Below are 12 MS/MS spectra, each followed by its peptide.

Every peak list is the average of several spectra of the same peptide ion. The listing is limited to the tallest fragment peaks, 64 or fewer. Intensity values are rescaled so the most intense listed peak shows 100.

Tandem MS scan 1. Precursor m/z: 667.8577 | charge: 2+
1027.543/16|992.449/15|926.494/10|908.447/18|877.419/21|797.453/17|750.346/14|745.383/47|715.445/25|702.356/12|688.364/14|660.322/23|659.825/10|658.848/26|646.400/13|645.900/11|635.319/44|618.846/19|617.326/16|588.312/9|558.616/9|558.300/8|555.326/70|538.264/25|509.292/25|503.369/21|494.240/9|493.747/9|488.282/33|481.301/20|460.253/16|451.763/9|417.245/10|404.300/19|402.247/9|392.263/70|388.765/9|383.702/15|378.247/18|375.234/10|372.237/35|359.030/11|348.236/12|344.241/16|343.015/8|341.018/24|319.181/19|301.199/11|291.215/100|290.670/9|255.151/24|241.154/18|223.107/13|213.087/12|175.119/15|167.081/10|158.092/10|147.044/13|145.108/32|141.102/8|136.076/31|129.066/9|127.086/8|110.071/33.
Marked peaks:
291.215 y1 +K[iTRAQ4plex]
392.263 y2 +T
555.326 y3 +Y
797.453 y5 +EI
926.494 y6 +E
1027.543 y7 +T
538.264 b3 +[iTRAQ4plex]-YTE
375.234 y2-NH3
658.848 precursor-H2O^2
136.076 imm. Y
145.108 whole tag
Possible identities:
* [iTRAQ4plex]-YTEEIYTK[iTRAQ4plex], 0.99

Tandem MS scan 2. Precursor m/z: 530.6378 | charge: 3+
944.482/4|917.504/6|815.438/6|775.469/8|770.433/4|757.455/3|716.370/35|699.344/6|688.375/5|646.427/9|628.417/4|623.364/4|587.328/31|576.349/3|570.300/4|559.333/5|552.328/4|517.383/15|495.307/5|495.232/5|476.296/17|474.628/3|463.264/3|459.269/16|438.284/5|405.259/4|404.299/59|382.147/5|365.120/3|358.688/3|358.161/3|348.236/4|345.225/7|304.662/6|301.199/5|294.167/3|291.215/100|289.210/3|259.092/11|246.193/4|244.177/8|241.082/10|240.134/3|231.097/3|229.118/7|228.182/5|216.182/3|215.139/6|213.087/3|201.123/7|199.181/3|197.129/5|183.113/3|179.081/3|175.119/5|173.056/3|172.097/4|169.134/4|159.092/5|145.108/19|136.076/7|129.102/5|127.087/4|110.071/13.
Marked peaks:
291.215 y1 +K[iTRAQ4plex]
404.299 y2 +I
517.383 y3 +I
646.427 y4 +E
775.469 y5 +E
244.177 b1 +[iTRAQ4plex]-V
345.225 b2 +T
459.269 b3 +N
587.328 b4 +Q
716.370 b5 +E
815.438 b6 +V
944.482 b7 +E
628.417 y4-H2O
757.455 y5-H2O
570.300 b4-NH3
699.344 b5-NH3
216.182 a1
559.333 a4
688.375 a5
201.123 int(EV-CO)
229.118 int(EV)
231.097 int(EE-CO)
241.082 int(EE-H2O)
259.092 int(EE)
358.161 int(EVE)
145.108 whole tag
Possible identities:
* [iTRAQ4plex]-VTNQEVEEIIK[iTRAQ4plex], 0.99

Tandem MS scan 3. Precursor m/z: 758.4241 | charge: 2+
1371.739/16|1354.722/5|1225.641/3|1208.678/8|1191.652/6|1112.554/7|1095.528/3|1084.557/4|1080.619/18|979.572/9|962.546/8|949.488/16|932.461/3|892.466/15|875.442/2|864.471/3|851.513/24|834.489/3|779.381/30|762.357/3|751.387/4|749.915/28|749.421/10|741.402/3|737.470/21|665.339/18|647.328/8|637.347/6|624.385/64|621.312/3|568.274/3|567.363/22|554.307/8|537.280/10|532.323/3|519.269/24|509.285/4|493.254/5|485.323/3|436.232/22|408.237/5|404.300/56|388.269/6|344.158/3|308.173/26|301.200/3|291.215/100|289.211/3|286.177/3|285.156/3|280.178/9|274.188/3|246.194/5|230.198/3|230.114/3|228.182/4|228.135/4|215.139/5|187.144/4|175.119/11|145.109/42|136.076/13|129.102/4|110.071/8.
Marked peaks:
291.215 y1 +K[iTRAQ4plex]
404.300 y2 +I
567.363 y3 +Y
624.385 y4 +G
737.470 y5 +L
851.513 y6 +N
979.572 y7 +Q
1080.619 y8 +T
1208.678 y9 +Q
308.173 b1 +[iTRAQ4plex]-Y
436.232 b2 +Q
537.280 b3 +T
665.339 b4 +Q
779.381 b5 +N
892.466 b6 +L
949.488 b7 +G
1112.554 b8 +Y
1225.641 b9 +I
274.188 y1-NH3
834.489 y6-NH3
962.546 y7-NH3
1191.652 y9-NH3
519.269 b3-H2O
647.328 b4-H2O
762.357 b5-NH3
875.442 b6-NH3
932.461 b7-NH3
1095.528 b8-NH3
280.178 a1
408.237 a2
509.285 a3
637.347 a4
751.387 a5
864.471 a6
1084.557 a8
749.421 precursor-H2O^2
749.915 precursor-NH3^2
228.135 int(NL)
230.114 int(QT)
285.156 int(NLG)
344.158 int(TQN)
136.076 imm. Y
145.109 whole tag
Possible identities:
* [iTRAQ4plex]-YQTQNLGYIK[iTRAQ4plex], 0.99

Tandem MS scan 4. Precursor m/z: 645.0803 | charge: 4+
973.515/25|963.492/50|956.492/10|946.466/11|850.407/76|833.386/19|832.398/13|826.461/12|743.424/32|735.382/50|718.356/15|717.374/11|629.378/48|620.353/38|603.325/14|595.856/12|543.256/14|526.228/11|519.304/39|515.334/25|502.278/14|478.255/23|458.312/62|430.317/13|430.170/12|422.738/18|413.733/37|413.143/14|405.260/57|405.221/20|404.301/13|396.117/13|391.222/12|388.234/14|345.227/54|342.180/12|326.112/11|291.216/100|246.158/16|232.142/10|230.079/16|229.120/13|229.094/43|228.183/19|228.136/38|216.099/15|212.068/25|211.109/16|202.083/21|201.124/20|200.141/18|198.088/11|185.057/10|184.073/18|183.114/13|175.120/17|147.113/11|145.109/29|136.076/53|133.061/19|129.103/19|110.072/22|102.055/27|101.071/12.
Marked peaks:
291.216 y1 +K[iTRAQ4plex]
405.260 y2 +N
519.304 y3 +N
620.353 y4 +T
735.382 y5 +D
850.407 y6 +D
963.492 y7 +L
246.158 b1 +[iTRAQ4plex]-T
345.227 b2 +V
458.312 b3 +I
515.334 b4 +G
629.378 b5 +N
743.424 b6 +N
973.515 b8 +TE
388.234 y2-NH3
502.278 y3-NH3
603.325 y4-NH3
717.374 y5-H2O
718.356 y5-NH3
832.398 y6-H2O
833.386 y6-NH3
946.466 y7-NH3
826.461 b7-H2O
956.492 b8-NH3
430.317 a3
184.073 int(SN-H2O)
198.088 int(NT-H2O)
200.141 int(NL-CO)
201.124 int(EV-CO)
202.083 int(SN)
211.109 int(EV-H2O)
216.099 int(NT)
228.136 int(NL)
229.094 int(NN)
229.120 int(EV)
342.180 int(NNL)
430.170 int(SNNN)
102.055 imm. E
145.109 whole tag
Possible identities:
* [iTRAQ4plex]-TVIGNNTEVSNNNLLDDTNNK[iTRAQ4plex], 0.99

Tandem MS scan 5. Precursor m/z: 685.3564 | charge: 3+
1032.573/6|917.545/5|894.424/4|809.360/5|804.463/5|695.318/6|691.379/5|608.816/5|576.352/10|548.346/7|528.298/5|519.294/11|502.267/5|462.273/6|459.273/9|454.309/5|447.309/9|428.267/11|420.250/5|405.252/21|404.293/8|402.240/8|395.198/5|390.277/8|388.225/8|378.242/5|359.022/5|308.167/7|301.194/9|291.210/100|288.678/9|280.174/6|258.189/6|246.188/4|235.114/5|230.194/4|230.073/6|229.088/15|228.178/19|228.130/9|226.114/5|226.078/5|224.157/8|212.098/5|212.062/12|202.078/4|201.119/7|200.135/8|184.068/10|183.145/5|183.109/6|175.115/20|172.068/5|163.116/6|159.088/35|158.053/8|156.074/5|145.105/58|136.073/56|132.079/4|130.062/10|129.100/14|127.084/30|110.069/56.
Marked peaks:
175.115 y1 +R
447.309 y2 +K[iTRAQ4plex]
224.157 y2^2
576.352 y3 +E
288.678 y3^2
691.379 y4 +D
804.463 y5 +L
917.545 y6 +L
459.273 y6^2
1032.573 y7 +D
308.167 b1 +[iTRAQ4plex]-Y
395.198 b2 +S
695.318 b4 +WN
809.360 b5 +N
280.174 a1
136.073 imm. Y
159.088 imm. W
145.105 whole tag
Possible identities:
* [iTRAQ4plex]-YSWNNNVDLLDEK[iTRAQ4plex]R, 0.99

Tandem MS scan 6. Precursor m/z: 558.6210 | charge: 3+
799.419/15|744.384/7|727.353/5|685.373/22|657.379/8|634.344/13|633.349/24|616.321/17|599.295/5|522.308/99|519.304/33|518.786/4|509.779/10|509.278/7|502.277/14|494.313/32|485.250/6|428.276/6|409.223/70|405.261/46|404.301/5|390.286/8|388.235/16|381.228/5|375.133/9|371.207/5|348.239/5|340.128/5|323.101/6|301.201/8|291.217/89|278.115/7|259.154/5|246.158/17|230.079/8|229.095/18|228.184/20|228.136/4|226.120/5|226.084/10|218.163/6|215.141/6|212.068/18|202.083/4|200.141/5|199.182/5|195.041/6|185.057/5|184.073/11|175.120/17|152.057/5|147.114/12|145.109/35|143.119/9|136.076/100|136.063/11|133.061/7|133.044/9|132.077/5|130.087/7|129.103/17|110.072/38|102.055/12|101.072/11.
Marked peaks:
291.217 y1 +K[iTRAQ4plex]
405.261 y2 +N
519.304 y3 +N
633.349 y4 +N
246.158 b1 +[iTRAQ4plex]-T
409.223 b2 +Y
522.308 b3 +I
685.373 b4 +Y
799.419 b5 +N
388.235 y2-NH3
502.277 y3-NH3
616.321 y4-NH3
744.384 y5-NH3
218.163 a1
381.228 a2
494.313 a3
657.379 a4
229.095 int(NN)
278.115 int(YN)
101.072 imm. Q
136.076 imm. Y
145.109 whole tag
634.344 y4 iso1
Possible identities:
* [iTRAQ4plex]-TYIYNNQNNNK[iTRAQ4plex], 0.99

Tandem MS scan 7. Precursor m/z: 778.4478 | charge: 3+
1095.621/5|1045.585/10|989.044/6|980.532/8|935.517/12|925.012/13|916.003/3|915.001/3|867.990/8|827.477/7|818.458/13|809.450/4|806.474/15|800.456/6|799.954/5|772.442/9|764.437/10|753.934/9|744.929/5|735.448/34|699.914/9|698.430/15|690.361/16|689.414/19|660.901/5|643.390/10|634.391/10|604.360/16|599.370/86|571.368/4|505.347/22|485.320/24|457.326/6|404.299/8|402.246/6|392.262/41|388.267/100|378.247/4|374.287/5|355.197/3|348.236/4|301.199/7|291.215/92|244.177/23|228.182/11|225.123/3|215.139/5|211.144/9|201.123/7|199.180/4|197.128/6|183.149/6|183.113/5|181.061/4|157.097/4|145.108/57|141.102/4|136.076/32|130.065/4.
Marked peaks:
291.215 y1 +K[iTRAQ4plex]
392.262 y2 +T
505.347 y3 +L
634.391 y4 +E
806.474 y6 +AT
935.517 y7 +E
604.360 y8^2 +K[iTRAQ4plex]
660.901 y9^2 +L
689.414 y10^2 +G
753.934 y11^2 +E
818.458 y12^2 +E
867.990 y13^2 +V
925.012 y14^2 +N
989.044 y15^2 +Q
1045.585 y16^2 +L
244.177 b1 +[iTRAQ4plex]-V
485.320 b3 +LQ
599.370 b4 +N
698.430 b5 +V
827.477 b6 +E
699.914 b10^2
764.437 b11^2 +E
799.954 b12^2 +A
915.001 b14^2 +TE
744.929 y11-H2O^2
916.003 y14-H2O^2
980.532 y15-NH3^2
457.326 a3
571.368 a4
772.442 precursor-H2O^3
197.128 int(LT-H2O)
215.139 int(LT)
402.246 int(K[iTRAQ4plex]E)
145.108 whole tag
800.456 b12^2 iso1
Possible identities:
* [iTRAQ4plex]-VLQNVEEGLK[iTRAQ4plex]EATELTK[iTRAQ4plex], 0.99

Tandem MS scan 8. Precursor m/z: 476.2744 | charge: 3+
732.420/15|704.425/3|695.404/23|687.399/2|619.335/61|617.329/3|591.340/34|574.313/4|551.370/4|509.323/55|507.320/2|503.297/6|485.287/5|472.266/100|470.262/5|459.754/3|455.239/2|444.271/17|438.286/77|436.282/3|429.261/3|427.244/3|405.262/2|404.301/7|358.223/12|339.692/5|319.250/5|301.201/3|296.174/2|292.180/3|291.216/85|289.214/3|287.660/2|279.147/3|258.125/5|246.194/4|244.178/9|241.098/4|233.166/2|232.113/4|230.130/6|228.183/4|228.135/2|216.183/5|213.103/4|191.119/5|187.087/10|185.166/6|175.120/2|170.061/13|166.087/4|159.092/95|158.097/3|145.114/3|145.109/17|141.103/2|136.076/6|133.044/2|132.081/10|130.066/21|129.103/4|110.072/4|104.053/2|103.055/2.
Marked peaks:
291.216 y1 +K[iTRAQ4plex]
438.286 y2 +F
509.323 y3 +A
695.404 y4 +W
244.178 b1 +[iTRAQ4plex]-V
358.223 b2 +N
472.266 b3 +N
619.335 b4 +F
732.420 b5 +L
339.692 y4-NH3^2
455.239 b3-NH3
216.183 a1
444.271 a3
591.340 a4
704.425 a5
230.130 int(WA-CO)
258.125 int(WA)
159.092 imm. W
145.109 whole tag
Possible identities:
* [iTRAQ4plex]-VNNFLWAFK[iTRAQ4plex], 0.99

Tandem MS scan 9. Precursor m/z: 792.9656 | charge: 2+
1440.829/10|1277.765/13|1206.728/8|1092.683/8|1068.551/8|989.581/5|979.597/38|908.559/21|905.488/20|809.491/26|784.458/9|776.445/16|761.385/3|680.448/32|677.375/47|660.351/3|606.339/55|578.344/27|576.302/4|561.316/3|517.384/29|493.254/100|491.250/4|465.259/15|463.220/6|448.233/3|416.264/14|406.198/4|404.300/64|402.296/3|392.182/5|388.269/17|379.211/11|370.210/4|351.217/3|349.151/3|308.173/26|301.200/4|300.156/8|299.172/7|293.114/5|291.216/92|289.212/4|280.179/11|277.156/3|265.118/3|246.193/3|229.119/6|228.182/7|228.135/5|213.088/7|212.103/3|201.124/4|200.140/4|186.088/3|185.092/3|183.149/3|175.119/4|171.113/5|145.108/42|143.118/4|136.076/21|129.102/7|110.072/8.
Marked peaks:
291.216 y1 +K[iTRAQ4plex]
404.300 y2 +L
517.384 y3 +L
680.448 y4 +Y
809.491 y5 +E
908.559 y6 +V
979.597 y7 +A
1092.683 y8 +I
1206.728 y9 +N
1277.765 y10 +A
308.173 b1 +[iTRAQ4plex]-Y
379.211 b2 +A
493.254 b3 +N
606.339 b4 +I
677.375 b5 +A
776.445 b6 +V
905.488 b7 +E
1068.551 b8 +Y
660.351 b5-NH3
280.179 a1
351.217 a2
465.259 a3
578.344 a4
784.458 precursor-NH3^2
143.118 int(AV-CO)
171.113 int(AV)
186.088 int(AN)
200.140 int(NI-CO)
201.124 int(VE-CO)
228.135 int(NI)
229.119 int(VE)
265.118 int(EY-CO)
277.156 int(YL)
293.114 int(EY)
299.172 int(ANI)
300.156 int(AVE)
370.210 int(ANIA)
392.182 int(VEY)
406.198 int(EYL)
463.220 int(AVEY)
136.076 imm. Y
145.108 whole tag
Possible identities:
* [iTRAQ4plex]-YANIAVEYLLK[iTRAQ4plex], 0.99

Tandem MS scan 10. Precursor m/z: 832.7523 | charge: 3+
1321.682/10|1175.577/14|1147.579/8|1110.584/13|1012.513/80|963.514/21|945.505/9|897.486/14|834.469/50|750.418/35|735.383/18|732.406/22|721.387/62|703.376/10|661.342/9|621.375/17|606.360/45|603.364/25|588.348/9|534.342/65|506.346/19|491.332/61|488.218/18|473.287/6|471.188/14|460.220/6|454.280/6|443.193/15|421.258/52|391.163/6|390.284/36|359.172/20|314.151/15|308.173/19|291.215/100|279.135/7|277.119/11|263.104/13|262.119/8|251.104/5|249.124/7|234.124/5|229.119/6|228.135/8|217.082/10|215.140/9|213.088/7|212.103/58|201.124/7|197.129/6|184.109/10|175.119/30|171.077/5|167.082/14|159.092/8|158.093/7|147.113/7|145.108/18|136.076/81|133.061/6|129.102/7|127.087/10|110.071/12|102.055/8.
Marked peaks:
291.215 y1 +K[iTRAQ4plex]
390.284 y2 +V
491.332 y3 +T
606.360 y4 +D
721.387 y5 +D
834.469 y6 +I
963.514 y7 +E
1110.584 y8 +F
1321.682 y10 +PN
661.342 y10^2
308.173 b1 +[iTRAQ4plex]-Y
421.258 b2 +L
534.342 b3 +I
621.375 b4 +S
750.418 b5 +E
897.486 b6 +F
1012.513 b7 +D
1175.577 b8 +Y
588.348 y4-H2O
703.376 y5-H2O
945.505 y7-H2O
603.364 b4-H2O
732.406 b5-H2O
506.346 a3
1147.579 a8
184.109 int(PN-CO)
201.124 int(IS)
212.103 int(PN)
217.082 int(SE)
229.119 int(ID)
234.124 int(NF-CO)
249.124 int(EF-CO)
262.119 int(NF)
263.104 int(FD)
277.119 int(EF)
359.172 int(PNF)
391.163 int(NFE)
488.218 int(PNFE)
102.055 imm. E
136.076 imm. Y
145.108 whole tag
Possible identities:
* [iTRAQ4plex]-YLISEFDYPNFEIDDTVK[iTRAQ4plex], 0.99

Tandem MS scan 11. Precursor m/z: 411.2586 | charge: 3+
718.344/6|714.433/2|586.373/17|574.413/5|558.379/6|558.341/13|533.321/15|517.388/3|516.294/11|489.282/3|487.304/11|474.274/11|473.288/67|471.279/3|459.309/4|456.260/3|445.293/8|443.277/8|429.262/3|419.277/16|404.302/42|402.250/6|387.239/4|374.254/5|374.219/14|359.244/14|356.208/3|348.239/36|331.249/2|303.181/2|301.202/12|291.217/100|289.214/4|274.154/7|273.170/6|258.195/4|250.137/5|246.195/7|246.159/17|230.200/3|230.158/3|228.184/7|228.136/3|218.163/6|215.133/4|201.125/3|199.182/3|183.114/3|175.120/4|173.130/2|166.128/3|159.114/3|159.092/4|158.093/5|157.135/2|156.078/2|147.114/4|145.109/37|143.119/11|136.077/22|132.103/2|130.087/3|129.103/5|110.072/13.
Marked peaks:
291.217 y1 +K[iTRAQ4plex]
348.239 y2 +G
419.277 y3 +A
533.321 y4 +N
246.159 b1 +[iTRAQ4plex]-T
359.244 b2 +I
473.288 b3 +N
586.373 b4 +I
402.250 y3-NH3
516.294 y4-NH3
456.260 b3-NH3
218.163 a1
331.249 a2
445.293 a3
558.379 a4
228.136 int(IN)
145.109 whole tag
Possible identities:
* [iTRAQ4plex]-TINILNAGK[iTRAQ4plex], 0.99

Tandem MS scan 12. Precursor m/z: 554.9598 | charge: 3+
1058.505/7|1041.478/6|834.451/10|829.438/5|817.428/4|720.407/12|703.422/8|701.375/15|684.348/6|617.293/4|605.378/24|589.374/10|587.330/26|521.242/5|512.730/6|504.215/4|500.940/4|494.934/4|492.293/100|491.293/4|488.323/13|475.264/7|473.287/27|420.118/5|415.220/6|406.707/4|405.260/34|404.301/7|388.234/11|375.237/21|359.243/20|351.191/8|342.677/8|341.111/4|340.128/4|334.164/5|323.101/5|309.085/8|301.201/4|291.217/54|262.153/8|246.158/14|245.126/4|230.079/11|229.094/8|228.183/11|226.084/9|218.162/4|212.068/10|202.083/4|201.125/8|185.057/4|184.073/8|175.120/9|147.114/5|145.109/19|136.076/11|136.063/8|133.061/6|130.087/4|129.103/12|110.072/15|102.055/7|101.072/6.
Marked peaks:
291.217 y1 +K[iTRAQ4plex]
405.260 y2 +N
492.293 y3 +S
605.378 y4 +I
720.407 y5 +D
834.451 y6 +N
246.158 b1 +[iTRAQ4plex]-T
359.243 b2 +L
473.287 b3 +N
587.330 b4 +N
701.375 b5 +N
829.438 b6 +Q
1058.505 b8 +ND
388.234 y2-NH3
475.264 y3-NH3
817.428 y6-NH3
684.348 b5-NH3
1041.478 b8-NH3
218.162 a1
184.073 int(SN-H2O)
201.125 int(IS)
202.083 int(SN)
229.094 int(NN)
230.079 int(ND)
101.072 imm. Q
145.109 whole tag
Possible identities:
* [iTRAQ4plex]-TLNNNQNDISNK[iTRAQ4plex], 0.99

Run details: Organism(s): Plasmodium falciparum. Fragmentation technique: HCD.